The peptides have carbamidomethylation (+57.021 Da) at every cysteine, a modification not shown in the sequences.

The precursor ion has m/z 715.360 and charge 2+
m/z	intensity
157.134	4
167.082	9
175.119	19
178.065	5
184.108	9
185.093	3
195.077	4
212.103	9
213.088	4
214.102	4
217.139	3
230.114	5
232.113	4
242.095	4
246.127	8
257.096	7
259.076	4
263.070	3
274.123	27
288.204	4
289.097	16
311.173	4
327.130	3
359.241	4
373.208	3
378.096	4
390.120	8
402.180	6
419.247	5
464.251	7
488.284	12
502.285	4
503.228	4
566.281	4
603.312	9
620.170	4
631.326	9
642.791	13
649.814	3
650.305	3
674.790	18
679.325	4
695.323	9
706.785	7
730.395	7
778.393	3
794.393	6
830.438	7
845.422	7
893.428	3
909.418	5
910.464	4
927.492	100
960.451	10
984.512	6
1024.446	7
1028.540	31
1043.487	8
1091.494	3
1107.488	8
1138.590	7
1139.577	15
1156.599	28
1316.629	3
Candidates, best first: {"ICQTPNIDELAR": "99%"}
Mods: only the fixed ones | Calculated mass: 1428.7031 Da | Share of listed intensity explained: 59% | Backbone bonds with an ion: 9 of 11 | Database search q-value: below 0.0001 | Protein match: N-sulfoglucosamine sulfohydrolase (A0A8R2AMQ8) | Position in protein: 47-58 | Precursor neutral mass: 1428.705 Da | Residues whose order the peaks leave open: N6-I7, L10-A11
Peak assignments: 175.119 y(1) | 184.108 internal PN-CO | 212.103 internal PN | 230.114 internal QT | 246.127 a(2) | 274.123 b(2) | 289.097 internal CQ | 359.241 y(3) | 402.180 b(3) | 464.251 y(8)(2+) | 488.284 y(4) | 503.228 b(4) | 603.312 y(5) | 649.814 y(11)-H2O(2+) | 650.305 y(11)-NH3(2+) | 830.438 y(7) | 910.464 y(8)-NH3 | 927.492 y(8) | 1028.540 y(9) | 1138.590 y(10)-H2O | 1139.577 y(10)-NH3 | 1156.599 y(10) | 1316.629 y(11)
Likely interfering peptide: QMM(+15.99)DDVEM(+15.99)MIR, 2+, precursor 715.79. Ions: 288.204 y(2) | 419.247 y(3) | 566.281 y(4) | 695.323 y(5) | 794.393 y(6) | 909.418 y(7) | 1024.446 y(8)

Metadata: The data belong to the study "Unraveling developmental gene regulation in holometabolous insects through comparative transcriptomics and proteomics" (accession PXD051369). Sampled organism(s): Bombyx mori. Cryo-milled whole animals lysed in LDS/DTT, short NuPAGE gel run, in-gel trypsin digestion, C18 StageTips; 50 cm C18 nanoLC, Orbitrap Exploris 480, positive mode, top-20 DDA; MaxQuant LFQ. Digestion of the proteins employed trypsin. Instrument used: Orbitrap Exploris 480. Fragmentation used: HCD.